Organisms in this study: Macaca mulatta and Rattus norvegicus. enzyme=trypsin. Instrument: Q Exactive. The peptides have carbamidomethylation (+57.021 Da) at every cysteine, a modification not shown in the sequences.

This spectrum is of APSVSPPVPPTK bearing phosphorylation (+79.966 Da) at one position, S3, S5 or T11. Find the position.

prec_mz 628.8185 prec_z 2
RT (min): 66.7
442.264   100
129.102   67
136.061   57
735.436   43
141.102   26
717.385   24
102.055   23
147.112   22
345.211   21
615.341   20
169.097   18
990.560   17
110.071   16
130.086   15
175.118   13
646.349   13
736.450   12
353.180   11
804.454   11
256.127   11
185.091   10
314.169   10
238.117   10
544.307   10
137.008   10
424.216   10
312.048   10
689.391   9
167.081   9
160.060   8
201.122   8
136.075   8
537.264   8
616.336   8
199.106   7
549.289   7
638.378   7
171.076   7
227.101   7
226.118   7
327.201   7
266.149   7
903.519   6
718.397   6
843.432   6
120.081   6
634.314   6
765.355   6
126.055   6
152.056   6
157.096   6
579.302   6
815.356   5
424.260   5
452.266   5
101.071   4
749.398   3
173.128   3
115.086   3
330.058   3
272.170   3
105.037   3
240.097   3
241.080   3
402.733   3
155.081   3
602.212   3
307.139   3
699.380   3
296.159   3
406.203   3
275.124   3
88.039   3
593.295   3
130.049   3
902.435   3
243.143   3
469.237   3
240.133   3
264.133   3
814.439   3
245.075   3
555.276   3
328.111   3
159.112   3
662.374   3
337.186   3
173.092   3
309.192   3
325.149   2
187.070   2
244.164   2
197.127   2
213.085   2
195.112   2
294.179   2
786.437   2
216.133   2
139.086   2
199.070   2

The site is S5, and the peptide is written APSVS(+79.97)PPVPPTK. It is S5, and not S3, that fits b3 at 256.127 and y8 at 902.435. The ions y3 at 345.211, y4 at 442.264 and y7 at 735.436 fit S5 and not T11.

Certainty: confident
Assigned peaks: 129.102 = y1-H2O, 130.086 = y1-NH3, 141.102 = a2, 147.112 = y1, 157.096 = internal PS-CO, 167.081 = internal PS-H2O, 169.097 = b2, 185.091 = internal PS, 195.112 = internal PP, 197.127 = internal PV, 199.106 = internal PT, 238.117 = b3-H2O, 256.127 = b3, 294.179 = internal PPV, 296.159 = internal PPT, 327.201 = y3-H2O, 337.186 = b4-H2O, 345.211 = y3, 402.733 = y8-H3PO4²⁺, 424.216 = b5-H3PO4, 442.264 = y4, 452.266 = y9-H3PO4²⁺, 544.307 = y11-H3PO4²⁺, 593.295 = y11²⁺, 638.378 = y6, 717.385 = b8-H3PO4, 735.436 = y7, 804.454 = y8-H3PO4, 814.439 = b9-H3PO4, 902.435 = y8, 903.519 = y9-H3PO4, 990.560 = y10-H3PO4